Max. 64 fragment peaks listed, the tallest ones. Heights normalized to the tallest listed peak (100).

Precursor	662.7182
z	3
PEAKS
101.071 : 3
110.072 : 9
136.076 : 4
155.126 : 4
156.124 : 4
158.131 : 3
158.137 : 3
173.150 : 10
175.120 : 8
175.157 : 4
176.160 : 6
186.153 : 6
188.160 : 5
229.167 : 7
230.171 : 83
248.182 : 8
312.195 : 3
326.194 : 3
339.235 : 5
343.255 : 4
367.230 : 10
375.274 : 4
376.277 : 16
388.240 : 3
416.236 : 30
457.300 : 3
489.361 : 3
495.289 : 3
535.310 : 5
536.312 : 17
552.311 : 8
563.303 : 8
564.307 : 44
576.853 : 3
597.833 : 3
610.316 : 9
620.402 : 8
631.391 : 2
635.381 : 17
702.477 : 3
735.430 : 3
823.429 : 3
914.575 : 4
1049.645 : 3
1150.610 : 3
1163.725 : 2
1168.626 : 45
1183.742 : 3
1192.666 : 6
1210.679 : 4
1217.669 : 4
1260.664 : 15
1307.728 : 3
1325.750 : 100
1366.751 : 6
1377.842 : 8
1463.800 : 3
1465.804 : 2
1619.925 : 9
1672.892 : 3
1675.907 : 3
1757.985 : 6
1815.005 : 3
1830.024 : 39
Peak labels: 230.171: cleaved tag, 376.277: y1+, 367.230: b1+, 110.072: immonium H, 610.316: b4+, 1619.925: y11+, 620.402: y3+, 1366.751: b9+, 339.235: a1+, 489.361: y2+, 735.430: y4+, 495.289: b3+, 823.429: b6+, 1163.725: y6+
Match: [TMT6plex]-HGADVNAK[TMT6plex]DMLK[TMT6plex] - 90%
Mods: a TMT 6/10/11-plex tag on the N-terminus, a TMT 6/10/11-plex tag on K8 and a TMT 6/10/11-plex tag on K12
Theoretical neutral mass: 1985.1337 Da
Bond coverage: 8 of 11
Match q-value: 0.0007
Taxon: Homo sapiens
Stretches of unproven order: G2-A3, V5-N6, A7-K8

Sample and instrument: The specimen is from Homo sapiens. Recorded for this sample: strain: iPSC line with NKX2-1 GFP and SFTPC tdTomato reporters; material: iPSC-derived alveolar epithelial type 2 cells; genotype: doxycycline-inducible KRAS G12D in AAVS1; extract: whole proteome; tmt mix: doxycycline vs vehicle. Protein digestion was performed with trypsin. Acquisition was done on Q Exactive HF-X. These are deconvoluted peaks, so an ion of higher charge, the precursor included, can appear at its 1+ m/z.